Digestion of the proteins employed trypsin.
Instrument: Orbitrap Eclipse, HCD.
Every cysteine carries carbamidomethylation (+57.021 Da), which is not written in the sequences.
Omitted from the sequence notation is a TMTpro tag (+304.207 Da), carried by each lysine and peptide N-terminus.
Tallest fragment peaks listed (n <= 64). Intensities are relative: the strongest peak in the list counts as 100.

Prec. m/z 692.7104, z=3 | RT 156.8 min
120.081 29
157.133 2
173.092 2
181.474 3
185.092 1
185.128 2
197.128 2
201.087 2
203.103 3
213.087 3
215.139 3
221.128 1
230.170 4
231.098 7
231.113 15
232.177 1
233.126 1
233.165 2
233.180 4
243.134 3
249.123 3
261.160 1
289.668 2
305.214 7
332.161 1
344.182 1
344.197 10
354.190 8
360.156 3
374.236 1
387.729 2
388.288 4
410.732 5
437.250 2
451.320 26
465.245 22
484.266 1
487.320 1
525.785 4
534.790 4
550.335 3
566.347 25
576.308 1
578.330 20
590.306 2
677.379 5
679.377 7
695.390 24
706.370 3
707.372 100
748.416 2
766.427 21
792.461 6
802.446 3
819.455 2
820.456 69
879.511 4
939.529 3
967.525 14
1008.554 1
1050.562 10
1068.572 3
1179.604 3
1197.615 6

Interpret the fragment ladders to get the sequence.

The precursor is at m/z 692.7104, its charge is 3+, and its neutral mass is 2075.109 Da.

With water plus a proton (19.018) as the starting point, the y ladder from the C-terminus reads:
y1 451.320: +432.302 = K(+304.21)
y2 566.347: +115.027 = D
y3 695.390: +129.043 = E
y4 766.427: +71.037 = A
y5 879.511: +113.084 = L/I
y6 1008.554: +129.043 = E
MH+ - last y ion: 1067.56 = an unassigned stretch

From the N-terminus, the b series, with one proton (1.007) as its origin:
b1 465.245: +464.238 = C(+57.02) with the terminal +304.21
b2 578.330: +113.085 = L/I
b3 707.372: +129.042 = E
b4 820.456: +113.084 = L/I
b5 967.525: +147.069 = F
b6 1068.572: +101.047 = T
b7 1197.615: +129.043 = E

Match = CLELFTELAEDK, mass (calc.) = 2075.111 Da. These steps cannot tell L from I.

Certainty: 0.99
Peak assignments:
* 120.081 = imm. F
* 157.133 = internal LA-CO
* 173.092 = internal AE-CO
* 185.128 = internal LA
* 201.087 = internal AE
* 203.103 = internal TE-CO
* 213.087 = internal TE-H2O
* 215.139 = internal LE-CO
* 221.128 = internal FT-CO
* 231.098 = internal TE
* 231.113 = internal FT-H2O
* 233.165 = internal LF-CO
* 243.134 = internal LE
* 249.123 = internal FT
* 261.160 = internal LF
* 305.214 = cleaved tag
* 344.182 = internal TEL
* 437.250 = a1+
* 451.320 = y1+
* 465.245 = b1+
* 550.335 = a2+
* 566.347 = y2+
* 578.330 = b2+
* 677.379 = y3-H2O+
* 679.377 = a3+
* 695.390 = y3+
* 707.372 = b3+
* 748.416 = y4-H2O+
* 766.427 = y4+
* 792.461 = a4+
* 802.446 = b4-H2O+
* 820.456 = b4+
* 879.511 = y5+
* 939.529 = a5+
* 967.525 = b5+
* 1008.554 = y6+
* 1050.562 = b6-H2O+
* 1068.572 = b6+
* 1179.604 = b7-H2O+
* 1197.615 = b7+